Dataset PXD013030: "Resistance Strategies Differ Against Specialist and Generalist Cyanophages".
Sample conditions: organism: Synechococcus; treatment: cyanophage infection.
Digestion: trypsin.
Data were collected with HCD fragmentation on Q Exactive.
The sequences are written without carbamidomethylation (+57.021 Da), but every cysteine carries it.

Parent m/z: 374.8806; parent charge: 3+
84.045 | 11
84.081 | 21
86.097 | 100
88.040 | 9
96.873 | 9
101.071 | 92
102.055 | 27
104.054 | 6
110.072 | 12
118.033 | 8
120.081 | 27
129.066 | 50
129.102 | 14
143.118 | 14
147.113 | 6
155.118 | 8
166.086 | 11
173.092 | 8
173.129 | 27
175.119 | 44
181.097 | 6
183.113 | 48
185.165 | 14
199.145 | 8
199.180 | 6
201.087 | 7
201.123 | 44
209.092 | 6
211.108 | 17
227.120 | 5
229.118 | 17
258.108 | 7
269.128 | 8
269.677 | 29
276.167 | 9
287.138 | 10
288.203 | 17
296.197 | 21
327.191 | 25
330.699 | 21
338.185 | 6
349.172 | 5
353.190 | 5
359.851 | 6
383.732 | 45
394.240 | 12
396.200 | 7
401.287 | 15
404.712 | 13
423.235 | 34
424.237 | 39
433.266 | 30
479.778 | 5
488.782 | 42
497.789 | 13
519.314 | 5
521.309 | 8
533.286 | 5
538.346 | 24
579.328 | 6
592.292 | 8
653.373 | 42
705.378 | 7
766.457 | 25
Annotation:
175.119: y1
288.203: y2
401.287: y3
538.346: y4
269.677: y4++
653.373: y5
327.191: y5++
766.457: y6
383.732: y6++
433.266: y7++
497.789: y8++
129.066: b2
258.108: b3
488.782: y8-H2O++
101.071: a2
173.092: internal AE-CO
201.087: internal AE
201.123: internal EV-CO
211.108: internal EV-H2O
229.118: internal EV
84.045: Imm-E-H2O
86.097: Imm-L/I
88.040: Imm-D
102.055: Imm-E
110.072: Imm-H
Ranking:
#1 GAEVIDHLLR - 99%
Calculated mass: 1121.6193 Da
Explained intensity: 61%
Neutral mass: 1121.620 Da
Termini: one end was not made by the enzyme
Residues whose order the peaks leave open: G1-A2